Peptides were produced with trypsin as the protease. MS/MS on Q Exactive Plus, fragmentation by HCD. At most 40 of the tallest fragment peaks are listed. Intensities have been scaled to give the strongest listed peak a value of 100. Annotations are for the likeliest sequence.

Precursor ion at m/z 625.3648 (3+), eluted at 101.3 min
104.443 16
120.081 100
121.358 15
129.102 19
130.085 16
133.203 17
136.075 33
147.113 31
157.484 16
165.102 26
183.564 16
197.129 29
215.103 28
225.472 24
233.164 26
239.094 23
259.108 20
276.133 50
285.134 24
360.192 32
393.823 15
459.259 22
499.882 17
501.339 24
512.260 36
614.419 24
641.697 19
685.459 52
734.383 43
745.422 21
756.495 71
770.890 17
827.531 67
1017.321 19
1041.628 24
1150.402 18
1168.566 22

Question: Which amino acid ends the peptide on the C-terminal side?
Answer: Lysine, K.

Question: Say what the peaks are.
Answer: immonium F = 120.081, y(1)-H2O = 129.102, y(1)-NH3 = 130.085, immonium Y = 136.075, y(1) = 147.113, int. PV = 197.129, int. VD = 215.103, b(2)-NH3 = 259.108, b(2) = 276.133, int. PVY = 360.192, int. PVYV = 459.259, y(5) = 501.339, y(6) = 614.419, y(7) = 685.459, b(6) = 734.383, y(8) = 756.495, y(9) = 827.531, y(11) = 1041.628

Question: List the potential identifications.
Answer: FQPVYVVDVAAAIVAALK, 99%

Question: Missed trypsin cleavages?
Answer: No site was missed.